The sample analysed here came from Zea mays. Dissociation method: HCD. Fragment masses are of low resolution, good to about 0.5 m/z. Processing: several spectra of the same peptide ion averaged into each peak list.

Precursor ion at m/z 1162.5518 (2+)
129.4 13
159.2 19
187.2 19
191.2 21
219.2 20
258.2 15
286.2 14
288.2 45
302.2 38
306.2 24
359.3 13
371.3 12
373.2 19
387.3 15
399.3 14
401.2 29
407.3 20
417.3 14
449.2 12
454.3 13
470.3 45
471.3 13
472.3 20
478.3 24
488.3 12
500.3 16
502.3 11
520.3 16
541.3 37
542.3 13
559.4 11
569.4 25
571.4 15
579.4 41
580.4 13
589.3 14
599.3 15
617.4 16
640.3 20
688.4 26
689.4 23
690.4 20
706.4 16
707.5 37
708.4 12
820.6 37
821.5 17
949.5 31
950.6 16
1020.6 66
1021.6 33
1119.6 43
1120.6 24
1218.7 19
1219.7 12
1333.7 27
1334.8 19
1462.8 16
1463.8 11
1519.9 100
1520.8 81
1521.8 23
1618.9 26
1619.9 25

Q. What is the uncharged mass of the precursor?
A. 2323.089 Da. Working: subtract the proton mass 1.00728 from the m/z, then multiply by 2.

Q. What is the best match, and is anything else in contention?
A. AFSVDDAVGEDVVAELQTAMEK (prob. 99%)

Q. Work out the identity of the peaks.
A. 1519.9 y14 | 1520.8 y14 iso1 | 1020.6 y9 | 288.2 b3-H2O | 1119.6 y10 | 579.4 y5 | 707.5 y6 | 820.6 y7 | 1021.6 y9 iso1 | 949.5 y8 | 1333.7 y12 | 1618.9 y15 | 688.4 b7-H2O | 1619.9 y15 iso1 | 306.2 b3 | 1120.6 y10 iso1 | 478.3 y4 | 191.2 a2 | 407.3 y3 | 219.2 b2 | 1334.8 y12 iso1 | 1218.7 y11 | 821.5 y7 iso1 | 617.4 b6-H2O | 1462.8 y13 | 706.4 b7 | 950.6 y8 iso1 | 520.3 b5 | 258.2 y2-H2O | 387.3 b4-H2O | 580.4 y5 iso1 | 1219.7 y11 iso1 | 708.4 y6 iso1 | 1463.8 y13 iso1 | 502.3 b5-H2O

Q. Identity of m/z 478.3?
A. The ion at m/z 478.3 is y4, corresponding to the last 4 residues (AMEK), charge 1+.

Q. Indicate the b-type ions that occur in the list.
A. b2, b3, b5 and b7.